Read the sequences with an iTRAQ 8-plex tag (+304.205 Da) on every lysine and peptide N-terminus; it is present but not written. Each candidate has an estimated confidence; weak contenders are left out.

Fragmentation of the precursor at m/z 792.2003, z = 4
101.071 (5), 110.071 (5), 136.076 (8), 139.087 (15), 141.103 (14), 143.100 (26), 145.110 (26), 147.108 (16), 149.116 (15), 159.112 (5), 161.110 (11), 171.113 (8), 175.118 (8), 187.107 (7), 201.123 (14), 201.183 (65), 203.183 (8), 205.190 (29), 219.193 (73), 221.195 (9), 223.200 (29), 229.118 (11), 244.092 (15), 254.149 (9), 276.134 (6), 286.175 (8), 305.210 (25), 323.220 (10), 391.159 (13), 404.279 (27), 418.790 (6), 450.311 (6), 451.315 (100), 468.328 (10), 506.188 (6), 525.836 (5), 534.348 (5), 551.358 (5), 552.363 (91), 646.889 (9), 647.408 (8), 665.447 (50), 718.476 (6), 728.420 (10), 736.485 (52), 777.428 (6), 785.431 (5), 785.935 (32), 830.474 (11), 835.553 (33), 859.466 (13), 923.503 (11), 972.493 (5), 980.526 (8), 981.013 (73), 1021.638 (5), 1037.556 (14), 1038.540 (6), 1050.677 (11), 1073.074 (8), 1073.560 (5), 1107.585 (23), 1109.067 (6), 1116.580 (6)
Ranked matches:
1. VKVDNQYDFQDIASVVALTK (confidence 99%)
Chemical formula: C122[13C]21H233N34[15N]3O42
Calculated mass: 3164.7849 Da
Precursor error: -4.1 ppm
Bonds covered: 18 of 19
Order not shown by the fragments: N5-Q6
Annotation:
* 451.315 = y1
* 552.363 = y2
* 981.013 = b11²⁺
* 736.485 = y4
* 665.447 = y3
* 835.553 = y5
* 785.935 = b8²⁺
* 404.279 = b1
* 305.210 = tag ion
* 1107.585 = b14-H2O²⁺
* 244.092 = internal QD
* 1037.556 = b12²⁺
* 201.123 = internal DI-CO
* 391.159 = internal DFQ
* 859.466 = b9²⁺
* 1050.677 = b4
* 229.118 = internal DI
* 923.503 = b10²⁺
* 728.420 = b7²⁺
* 468.328 = b3²⁺
* 646.889 = b6²⁺
* 286.175 = internal SVV
* 136.076 = immonium Y
* 171.113 = internal VA
* 1073.074 = b13²⁺
* 187.107 = internal SV
* 718.476 = y4-H2O
* 506.188 = internal DFQD
* 418.790 = b2²⁺
* 777.428 = b8-NH3²⁺
* 1116.580 = b14²⁺
* 276.134 = internal FQ
* 972.493 = b11-NH3²⁺
* 525.836 = b4²⁺
* 534.348 = y2-H2O
* 1021.638 = y7
* 101.071 = immonium Q
* 159.112 = internal SV-CO

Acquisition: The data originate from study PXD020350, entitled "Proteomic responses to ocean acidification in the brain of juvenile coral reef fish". This sample is of Acanthochromis polyacanthus origin. Conditions of this sample: material: whole brain; time: juvenile, 5 weeks old; extract: protein, tryptic peptides, SCX fractionated; mixed channels: control and elevated CO2 (short-term, long-term, inter-generational) for sensitive and tolerant parental phenotypes. Peptides were produced with trypsin as the protease. The spectra were recorded on Q Exactive HF.